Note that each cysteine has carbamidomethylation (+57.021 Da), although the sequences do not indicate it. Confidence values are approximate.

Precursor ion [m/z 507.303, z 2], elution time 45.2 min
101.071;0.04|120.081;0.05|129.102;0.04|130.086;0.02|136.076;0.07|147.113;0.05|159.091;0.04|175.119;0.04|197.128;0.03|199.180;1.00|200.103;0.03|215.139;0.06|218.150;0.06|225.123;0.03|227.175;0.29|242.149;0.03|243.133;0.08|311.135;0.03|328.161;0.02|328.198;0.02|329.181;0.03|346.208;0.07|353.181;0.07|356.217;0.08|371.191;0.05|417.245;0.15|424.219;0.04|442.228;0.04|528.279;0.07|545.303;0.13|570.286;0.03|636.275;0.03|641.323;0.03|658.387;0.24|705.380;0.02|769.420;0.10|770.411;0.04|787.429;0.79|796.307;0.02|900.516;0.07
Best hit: LIELQAQAK
Match confidence: 99%
Mods: none | Molecular formula: C45H80N12O14 | Matched intensity: 89% | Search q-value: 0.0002 | Observed mass: 1012.591 Da | Order not fixed by the main ion series: none
Marked peaks: a2 = 199.180; y7 = 787.429; b2 = 227.175; y6 = 658.387; y4 = 417.245; y5 = 545.303; y7-H2O = 769.420; b3 = 356.217; int(IE) = 243.133; y8 = 900.516; int(ELQ-H2O) = 353.181; y5-NH3 = 528.279; y3 = 346.208; y2 = 218.150; int(IE-CO) = 215.139; int(ELQ) = 371.191; y1 = 147.113; y1-H2O = 129.102; Imm-Q = 101.071; int(ELQA) = 442.228; int(QA) = 200.103; y3-NH3 = 329.181; int(LQ) = 242.149; int(IE-H2O) = 225.123; y1-NH3 = 130.086; int(QAQ) = 328.161; y3-H2O = 328.198

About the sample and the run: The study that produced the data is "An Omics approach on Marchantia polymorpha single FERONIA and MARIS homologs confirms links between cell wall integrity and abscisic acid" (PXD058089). Organism of origin: Marchantia polymorpha. The sample: run type: fraction series; material: thallus with rhizoids; pooled conditions: Tak-1, Tak-2, Mpfer-1, Mpmri-1; extract: strong cation exchange fractionation; fraction: SCX fraction 6. Protease used: trypsin. Acquired on Q Exactive Plus with HCD.